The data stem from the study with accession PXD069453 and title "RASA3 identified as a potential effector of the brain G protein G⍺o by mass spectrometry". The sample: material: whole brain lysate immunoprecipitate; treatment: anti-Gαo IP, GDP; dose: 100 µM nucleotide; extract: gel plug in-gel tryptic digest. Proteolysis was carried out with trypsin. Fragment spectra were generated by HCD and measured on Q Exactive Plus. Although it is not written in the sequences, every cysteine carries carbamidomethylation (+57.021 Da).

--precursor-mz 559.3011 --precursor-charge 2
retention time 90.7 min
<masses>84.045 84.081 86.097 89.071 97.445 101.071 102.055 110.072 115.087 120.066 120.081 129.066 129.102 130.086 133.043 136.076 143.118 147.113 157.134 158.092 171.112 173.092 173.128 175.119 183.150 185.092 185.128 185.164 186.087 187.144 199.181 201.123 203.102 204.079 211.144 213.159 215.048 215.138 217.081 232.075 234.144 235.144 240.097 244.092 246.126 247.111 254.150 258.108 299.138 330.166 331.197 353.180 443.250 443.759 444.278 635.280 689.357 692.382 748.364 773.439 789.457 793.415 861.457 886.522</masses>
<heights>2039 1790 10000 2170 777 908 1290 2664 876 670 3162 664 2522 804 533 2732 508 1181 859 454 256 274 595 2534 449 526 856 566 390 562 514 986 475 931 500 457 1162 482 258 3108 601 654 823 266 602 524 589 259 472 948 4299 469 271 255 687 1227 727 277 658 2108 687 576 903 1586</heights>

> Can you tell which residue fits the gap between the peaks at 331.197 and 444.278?
A residue mass of 113.084, that of leucine or isoleucine (L/I), matches the observed gap of 113.081.

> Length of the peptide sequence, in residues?
Residue count: 10.

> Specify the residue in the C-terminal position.
Lysine (K).

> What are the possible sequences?
ACISEILPSK
Conf.: confident, 99%

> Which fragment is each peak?
Imm-E-H2O 84.05 | Imm-K-NH3 84.08 | Imm-L/I 86.10 | Imm-E 102.06 | y1-H2O 129.10 | y1-NH3 130.09 | Imm-C(cam) 133.04 | y1 147.11 | a2 204.08 | b2 232.08 | y2 234.14 | internal-ISE 330.17 | y3 331.20 | internal-ISEI 443.25 | y4 444.28 | y7 773.44 | y8 886.52

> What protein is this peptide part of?
Sorbin and SH3 domain-containing protein 1 (Sorbs1, Q62417), residues 518 to 527.

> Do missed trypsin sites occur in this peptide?
No, none.